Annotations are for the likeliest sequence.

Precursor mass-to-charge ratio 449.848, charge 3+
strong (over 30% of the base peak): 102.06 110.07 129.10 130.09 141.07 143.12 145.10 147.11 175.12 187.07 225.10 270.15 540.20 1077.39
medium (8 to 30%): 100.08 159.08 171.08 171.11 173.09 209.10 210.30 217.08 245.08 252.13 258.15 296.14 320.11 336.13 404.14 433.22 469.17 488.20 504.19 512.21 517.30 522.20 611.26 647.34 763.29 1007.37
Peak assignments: 225.10 -> b2, 296.14 -> b3, 512.21 -> b5, 102.06 -> immonium E, 110.07 -> immonium H
Proposed peptides: {"HSAESSTSEDNSP": "very low"}

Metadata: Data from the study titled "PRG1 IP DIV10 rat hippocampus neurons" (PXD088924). Source organism: Rattus norvegicus. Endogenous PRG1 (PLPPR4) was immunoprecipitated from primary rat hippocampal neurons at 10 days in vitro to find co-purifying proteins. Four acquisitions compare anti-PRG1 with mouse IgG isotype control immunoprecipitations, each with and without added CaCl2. Protease: trypsin. Measurements were performed with Q Exactive HF-X as the instrument. Note that fragments of known charge are reported as if singly charged.